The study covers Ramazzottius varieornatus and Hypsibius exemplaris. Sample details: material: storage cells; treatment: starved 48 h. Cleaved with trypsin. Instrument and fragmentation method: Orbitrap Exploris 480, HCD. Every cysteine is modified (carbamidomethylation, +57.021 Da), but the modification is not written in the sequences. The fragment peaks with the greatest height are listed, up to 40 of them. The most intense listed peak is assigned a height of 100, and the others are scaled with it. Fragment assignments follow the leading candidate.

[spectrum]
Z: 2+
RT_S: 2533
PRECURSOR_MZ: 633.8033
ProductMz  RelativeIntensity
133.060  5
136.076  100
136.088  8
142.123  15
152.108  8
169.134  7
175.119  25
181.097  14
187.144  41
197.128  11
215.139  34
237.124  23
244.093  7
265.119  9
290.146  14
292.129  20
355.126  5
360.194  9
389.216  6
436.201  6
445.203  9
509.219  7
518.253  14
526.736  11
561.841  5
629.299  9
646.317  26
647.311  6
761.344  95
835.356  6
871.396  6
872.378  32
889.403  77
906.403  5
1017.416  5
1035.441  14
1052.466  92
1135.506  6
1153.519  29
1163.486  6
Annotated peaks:
| m/z | ion |
|---|---|
| 175.119 | y(1) |
| 290.146 | y(2) |
| 389.216 | y(3) |
| 518.253 | y(4) |
| 646.317 | y(5) |
| 761.344 | y(6) |
| 889.403 | y(7) |
| 445.203 | y(7)(2+) |
| 1052.466 | y(8) |
| 526.736 | y(8)(2+) |
| 1153.519 | y(9) |
| 215.139 | b(2) |
| 871.396 | y(7)-18 |
| 872.378 | y(7)-17 |
| 436.201 | y(7)-18(2+) |
| 1035.441 | y(8)-17 |
| 1135.506 | y(9)-18 |
| 197.128 | b(2)-18 |
| 360.194 | b(3)-18 |
| 187.144 | a(2) |
| 237.124 | internal-TY-28 |
| 244.093 | internal-QD |
| 265.119 | internal-TY |
| 292.129 | internal-YQ |
| 136.076 | immonium Y |
Call: LTYQDQEVDR (confidence 0.99)
Mods: none; Cleavages seen: 9 of 9